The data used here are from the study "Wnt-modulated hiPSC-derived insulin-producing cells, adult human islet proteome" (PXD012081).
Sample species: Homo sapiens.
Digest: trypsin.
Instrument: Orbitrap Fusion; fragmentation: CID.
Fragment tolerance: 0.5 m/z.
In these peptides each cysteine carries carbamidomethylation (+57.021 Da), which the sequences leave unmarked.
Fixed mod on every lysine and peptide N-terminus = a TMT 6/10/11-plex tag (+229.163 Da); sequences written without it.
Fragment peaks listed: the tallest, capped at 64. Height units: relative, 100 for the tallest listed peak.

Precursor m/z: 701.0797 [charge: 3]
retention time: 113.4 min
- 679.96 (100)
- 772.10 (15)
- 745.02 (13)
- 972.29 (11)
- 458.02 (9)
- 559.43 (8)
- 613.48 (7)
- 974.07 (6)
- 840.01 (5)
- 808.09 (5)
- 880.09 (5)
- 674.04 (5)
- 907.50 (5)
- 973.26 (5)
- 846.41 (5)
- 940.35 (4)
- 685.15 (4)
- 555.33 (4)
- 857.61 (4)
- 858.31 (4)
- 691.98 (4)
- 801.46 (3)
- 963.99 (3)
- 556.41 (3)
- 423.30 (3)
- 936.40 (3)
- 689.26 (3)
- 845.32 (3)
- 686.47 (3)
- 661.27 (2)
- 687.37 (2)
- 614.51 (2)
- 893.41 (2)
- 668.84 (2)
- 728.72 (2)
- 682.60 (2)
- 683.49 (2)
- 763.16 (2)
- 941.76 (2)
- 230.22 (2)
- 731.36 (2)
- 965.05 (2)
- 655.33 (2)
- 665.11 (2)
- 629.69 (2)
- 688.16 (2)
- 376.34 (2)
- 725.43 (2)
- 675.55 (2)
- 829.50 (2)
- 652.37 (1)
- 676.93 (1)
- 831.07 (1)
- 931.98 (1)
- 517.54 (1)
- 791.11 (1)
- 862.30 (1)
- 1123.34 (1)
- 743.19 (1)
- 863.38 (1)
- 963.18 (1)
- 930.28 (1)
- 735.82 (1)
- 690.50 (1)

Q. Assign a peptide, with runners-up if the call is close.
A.
* ITDGSPSKEDLLVLR, 0.99

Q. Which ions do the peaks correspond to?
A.
772.10 y12++
745.02 b10++
559.43 b3
613.48 y5
880.09 y14++
907.50 b13++
857.61 y7
858.31 b12++
801.46 b11++
614.51 y5 isotope
728.72 y6

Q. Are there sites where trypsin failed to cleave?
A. Uncut after K8; total 1.

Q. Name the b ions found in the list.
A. b3, b10, b11, b12 and b13.